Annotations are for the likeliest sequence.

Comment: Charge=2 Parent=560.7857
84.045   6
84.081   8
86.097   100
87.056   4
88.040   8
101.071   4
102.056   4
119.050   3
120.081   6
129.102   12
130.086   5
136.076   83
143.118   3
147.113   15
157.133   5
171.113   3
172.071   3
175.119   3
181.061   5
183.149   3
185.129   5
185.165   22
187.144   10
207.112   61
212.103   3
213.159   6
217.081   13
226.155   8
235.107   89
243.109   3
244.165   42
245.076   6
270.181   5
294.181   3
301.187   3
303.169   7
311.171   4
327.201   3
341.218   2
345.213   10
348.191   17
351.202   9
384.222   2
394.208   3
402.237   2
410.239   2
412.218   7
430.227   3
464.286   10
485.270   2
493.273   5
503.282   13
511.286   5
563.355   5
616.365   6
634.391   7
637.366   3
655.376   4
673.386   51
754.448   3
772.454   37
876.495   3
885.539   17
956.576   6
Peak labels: 84.045: imm. E-H2O | 84.081: imm. K-NH3 | 86.097: imm. L/I | 87.056: imm. N | 88.040: a1 | 101.071: imm. Q | 102.056: imm. E | 120.081: imm. F | 129.102: y1-H2O | 130.086: y1-NH3 | 147.113: y1 | 217.081: a2 | 245.076: b2 | 270.181: int. VLG | 294.181: y2 | 341.218: int. AVLG | 351.202: y3 | 464.286: y4 | 563.355: y5 | 634.391: y6 | 876.495: y8
Suggested sequence: DENQAVLGFK
Reliability: 99%
Modifications: none; Chemical formula: C49H77N13O17; Theoretical neutral mass: 1119.5560 Da; Explained intensity: 29%; Source protein: LMBR1-like membrane protein (PHATRDRAFT_30810, B7GCP5); Position in protein: 324-333; Taxon: Phaeodactylum tricornutum; Precursor neutral mass: 1119.557 Da
Likely also present: YAIVGLGTTPK (2+, m/z 560.32): 235.107: b2 | 244.165: y2 | 345.213: y3 | 348.191: b3 | 503.282: y5 | 616.365: y6 | 673.386: y7 | 772.454: y8 | 885.539: y9 | 956.576: y10

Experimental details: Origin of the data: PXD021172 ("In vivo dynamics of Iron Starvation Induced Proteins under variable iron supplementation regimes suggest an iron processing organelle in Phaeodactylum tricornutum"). Source species: Phaeodactylum tricornutum. The digest was prepared with trypsin. Acquisition instrument: Q Exactive Plus.